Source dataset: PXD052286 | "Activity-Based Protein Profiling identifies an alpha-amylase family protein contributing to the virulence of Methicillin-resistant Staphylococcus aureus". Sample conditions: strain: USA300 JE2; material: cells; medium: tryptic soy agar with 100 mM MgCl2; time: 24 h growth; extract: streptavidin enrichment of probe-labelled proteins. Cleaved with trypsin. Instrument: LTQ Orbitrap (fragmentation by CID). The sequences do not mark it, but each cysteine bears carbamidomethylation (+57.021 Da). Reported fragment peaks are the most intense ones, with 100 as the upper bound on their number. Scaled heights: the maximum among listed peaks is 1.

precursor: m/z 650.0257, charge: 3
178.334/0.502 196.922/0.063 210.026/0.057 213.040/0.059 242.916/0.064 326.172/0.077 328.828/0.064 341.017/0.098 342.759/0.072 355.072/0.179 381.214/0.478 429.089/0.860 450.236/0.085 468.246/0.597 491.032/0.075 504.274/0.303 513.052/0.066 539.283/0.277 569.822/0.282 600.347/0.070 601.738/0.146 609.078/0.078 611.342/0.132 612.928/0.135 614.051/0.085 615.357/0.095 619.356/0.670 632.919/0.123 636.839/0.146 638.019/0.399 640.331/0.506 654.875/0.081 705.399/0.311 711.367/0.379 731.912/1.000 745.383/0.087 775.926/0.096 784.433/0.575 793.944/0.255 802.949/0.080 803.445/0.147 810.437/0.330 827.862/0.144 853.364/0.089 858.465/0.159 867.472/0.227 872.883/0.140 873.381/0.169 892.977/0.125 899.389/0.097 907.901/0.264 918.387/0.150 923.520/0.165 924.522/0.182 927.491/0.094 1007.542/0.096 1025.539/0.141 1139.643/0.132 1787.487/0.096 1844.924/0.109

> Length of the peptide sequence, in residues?
A total of 19 residues.

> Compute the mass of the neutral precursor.
Mass (neutral) 1947.055 Da, computed as (m/z − 1.00728) × 3.

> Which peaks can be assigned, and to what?
381.21 -> y3 | 468.25 -> y4 | 539.28 -> y5 | 640.33 -> y6 | 711.37 -> y7 | 810.44 -> y8 | 923.52 -> y9 | 802.95 -> y16(2+) | 867.47 -> y17(2+) | 611.34 -> b6 | 450.24 -> y4-18 | 793.94 -> y16-18(2+) | 858.47 -> y17-18(2+) | 326.17 -> b3-18 | 1007.54 -> b10-18 | 803.45 -> y16(2+) isotope | 924.52 -> y9 isotope

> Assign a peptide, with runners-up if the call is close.
LTEPAVDLSVIVATASSFK (prob. 99%)